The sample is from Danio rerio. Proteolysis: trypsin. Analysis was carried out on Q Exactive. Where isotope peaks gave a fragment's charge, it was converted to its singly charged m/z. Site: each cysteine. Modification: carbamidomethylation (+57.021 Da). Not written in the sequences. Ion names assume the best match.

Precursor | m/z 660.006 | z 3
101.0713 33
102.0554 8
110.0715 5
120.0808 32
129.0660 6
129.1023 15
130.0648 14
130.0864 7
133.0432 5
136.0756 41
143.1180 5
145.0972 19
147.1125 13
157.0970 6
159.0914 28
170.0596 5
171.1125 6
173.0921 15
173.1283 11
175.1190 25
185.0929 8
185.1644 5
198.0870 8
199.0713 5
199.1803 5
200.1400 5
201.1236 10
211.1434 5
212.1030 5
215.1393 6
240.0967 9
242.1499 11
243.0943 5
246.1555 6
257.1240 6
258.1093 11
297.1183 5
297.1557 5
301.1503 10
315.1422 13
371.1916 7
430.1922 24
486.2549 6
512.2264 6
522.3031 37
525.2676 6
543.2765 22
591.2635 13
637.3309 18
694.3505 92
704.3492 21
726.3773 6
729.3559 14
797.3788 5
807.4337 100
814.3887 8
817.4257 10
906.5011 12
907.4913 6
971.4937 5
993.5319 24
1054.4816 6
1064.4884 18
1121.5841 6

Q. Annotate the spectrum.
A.
807.4337	y7+
694.3505	y6+
136.0756	imm. Y
522.3031	y4+
101.0713	imm. Q
159.0914	imm. W
175.1190	y1+
430.1922	b4+
993.5319	y9+
543.2765	b5+
145.0972	a2+
637.3309	y5+
173.0921	b2+
729.3559	b6+
315.1422	int. WQ
906.5011	y8+
258.1093	int. QE
301.1503	b3+
240.0967	int. QE-H2O
102.0554	imm. E
371.1916	int. QEI
246.1555	y2+
257.1240	int. QQ
525.2676	b5-H2O+
171.1125	int. IG
1121.5841	y10+
143.1180	int. IG-CO

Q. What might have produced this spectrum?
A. TAQEIWQQSVIGDYLAR - secure

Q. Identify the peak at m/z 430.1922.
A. m/z 430.1922 is labelled b4+, which refers to the first 4 residues (TAQE), charge 1+.

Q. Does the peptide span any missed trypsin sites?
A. Zero missed sites.

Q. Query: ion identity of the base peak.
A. The peak at m/z 807.4337 is assigned to y7+, which represents the last 7 residues (IGDYLAR), charge 1+.